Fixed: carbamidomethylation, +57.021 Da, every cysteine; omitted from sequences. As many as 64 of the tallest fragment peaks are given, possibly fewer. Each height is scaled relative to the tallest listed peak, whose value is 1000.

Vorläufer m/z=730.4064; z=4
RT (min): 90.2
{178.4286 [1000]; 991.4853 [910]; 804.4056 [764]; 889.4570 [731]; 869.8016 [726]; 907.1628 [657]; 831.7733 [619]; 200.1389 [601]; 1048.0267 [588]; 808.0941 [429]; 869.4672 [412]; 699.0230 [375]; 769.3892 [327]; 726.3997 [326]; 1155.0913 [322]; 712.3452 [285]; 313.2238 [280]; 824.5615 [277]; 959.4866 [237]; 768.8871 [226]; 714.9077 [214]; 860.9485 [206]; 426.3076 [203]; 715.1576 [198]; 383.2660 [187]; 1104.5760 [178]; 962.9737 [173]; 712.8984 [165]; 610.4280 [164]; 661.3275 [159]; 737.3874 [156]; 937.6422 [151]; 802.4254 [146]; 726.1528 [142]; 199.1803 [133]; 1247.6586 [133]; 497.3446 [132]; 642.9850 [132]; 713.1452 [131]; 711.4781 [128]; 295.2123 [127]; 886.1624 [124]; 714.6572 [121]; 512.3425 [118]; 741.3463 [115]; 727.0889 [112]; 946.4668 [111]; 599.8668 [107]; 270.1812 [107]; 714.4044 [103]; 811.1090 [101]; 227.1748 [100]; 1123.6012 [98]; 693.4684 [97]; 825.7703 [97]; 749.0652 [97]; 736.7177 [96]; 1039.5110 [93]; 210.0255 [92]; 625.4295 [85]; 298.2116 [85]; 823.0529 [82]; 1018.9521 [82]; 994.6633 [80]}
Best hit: AKLIALTLLGM(+15.99)GLALFRNHQSSYQTR (confidence 0.99)
Mods: oxidation on M11
Matched intensity: 79%
Bond coverage: 15 of 25
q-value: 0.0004
Protein's organism: Homo sapiens
Precursor neutral mass: 2917.596 Da
Peak identities:
199.1803  internal LI-CO
200.1389  b2+
227.1748  internal LI
295.2123  b3-H2O+
298.2116  internal LIA
313.2238  b3+
426.3076  b4+
497.3446  b5+
599.8668  b12++
610.4280  b6+
661.3275  y17+++
693.4684  b7-H2O+
699.0230  y18+++
711.4781  b7+
712.3452  y11++
714.4044  precursor-CH4SO++++
714.6572  precursor-CH4SO++++ isotope
714.9077  precursor-CH4SO++++ 2nd isotope
715.1576  precursor-CH4SO++++ 3rd isotope
726.1528  precursor-NH3++++
726.3997  precursor-NH3++++ isotope
736.7177  y19+++
741.3463  y6+
768.8871  y12++
769.3892  y12++ isotope
804.4056  y13++
808.0941  y21+++
824.5615  b8+
831.7733  y22+++
860.9485  y14++
869.4672  y23+++
869.8016  y23+++ isotope
889.4570  y15++
907.1628  y24+++
937.6422  b9+
959.4866  y17-CH4SO++
962.9737  y16++
991.4853  y17++
994.6633  b10+
1039.5110  y18-NH3++
1048.0267  y18++
1104.5760  y19++
1155.0913  y20++

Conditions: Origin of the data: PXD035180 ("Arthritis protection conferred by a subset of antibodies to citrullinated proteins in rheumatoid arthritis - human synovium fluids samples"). The specimen is from Homo sapiens. For digestion, trypsin was used. The peptide ions were fragmented by HCD; the mass spectrometer was Orbitrap Fusion Lumos.